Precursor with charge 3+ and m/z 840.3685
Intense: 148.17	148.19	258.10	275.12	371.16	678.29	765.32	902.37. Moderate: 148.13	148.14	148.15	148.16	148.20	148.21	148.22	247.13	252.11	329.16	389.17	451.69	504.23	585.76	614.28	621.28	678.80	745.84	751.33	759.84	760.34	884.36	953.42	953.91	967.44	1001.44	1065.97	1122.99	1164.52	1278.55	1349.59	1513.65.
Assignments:
- 902.37: y8+
- 765.32: y7+
- 275.12: b2+
- 371.16: b3-H2O+
- 451.69: y8++
- 1001.44: y9+
- 252.11: int(HN)
- 953.91: y16++ iso1
- 504.23: b8++
- 1065.97: y18++
- 389.17: b3+
- 760.34: b12++ iso1
- 329.16: y3+
- 759.84: b12++
- 953.42: y16++
- 247.13: a2+
- 1122.99: y19++
- 1349.59: y12+
- 585.76: b9++
- 621.28: b10++
- 614.28: b5+
- 1278.55: y11+
- 1164.52: y10+
- 884.36: y8-H2O+
Proposed peptide: HHNPQHQQYANYVHSFSDD(-h2o)GR
Reliability: 80%
Alternative assignments: none of these (20%)

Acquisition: Protein cleavage by trypsin. Instrument | Orbitrap Fusion.